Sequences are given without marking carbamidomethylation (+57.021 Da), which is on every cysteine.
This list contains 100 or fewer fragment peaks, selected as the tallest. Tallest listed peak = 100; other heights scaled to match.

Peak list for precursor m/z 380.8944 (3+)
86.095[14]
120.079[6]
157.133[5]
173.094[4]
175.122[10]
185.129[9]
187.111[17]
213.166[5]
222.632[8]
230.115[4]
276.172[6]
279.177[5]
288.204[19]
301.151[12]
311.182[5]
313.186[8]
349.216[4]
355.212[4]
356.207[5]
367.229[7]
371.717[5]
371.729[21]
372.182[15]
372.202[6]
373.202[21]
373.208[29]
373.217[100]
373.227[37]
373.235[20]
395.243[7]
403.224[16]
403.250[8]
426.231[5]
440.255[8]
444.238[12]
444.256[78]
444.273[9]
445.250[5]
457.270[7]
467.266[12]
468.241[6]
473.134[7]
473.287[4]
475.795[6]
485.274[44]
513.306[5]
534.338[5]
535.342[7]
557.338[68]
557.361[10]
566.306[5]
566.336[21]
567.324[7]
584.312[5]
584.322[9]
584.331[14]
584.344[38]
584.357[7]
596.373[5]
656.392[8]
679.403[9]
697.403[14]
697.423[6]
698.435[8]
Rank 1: ATQALVLAPTR, near certain, 99%
Chemical formula: C50H89N15O15
Calculated mass: 1139.6663 Da
Error: -4.3 ppm
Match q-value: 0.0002
Precursor neutral mass: 1139.661 Da
Residues the ladder does not order: A1-T2
Marked peaks:
ion	m/z
y3	373.217
y4	444.256
y5	557.338
b5	485.274
b6	584.344
b6-H2O	566.336
y3 2+	187.111
b4	372.182
imm(L/I)	86.095
b3	301.151
b5-H2O	467.266
y1	175.122
b7-H2O	679.403
int AL	185.129
y4 2+	222.632
int QAL	313.186
b6-NH3	567.324
y9-H2O 2+	475.795
b7	697.423
y2	276.172
b5-NH3	468.241
y5 2+	279.177
int AL-CO	157.133
y3-H2O	355.212
int TQ	230.115
b2	173.094

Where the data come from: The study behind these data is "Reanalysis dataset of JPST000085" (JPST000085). Organism of origin: Homo sapiens. Sample conditions: strain: 585A1 induced pluripotent stem cell line; material: cells. Proteins were proteolysed with trypsin. Instrument used: TripleTOF 5600.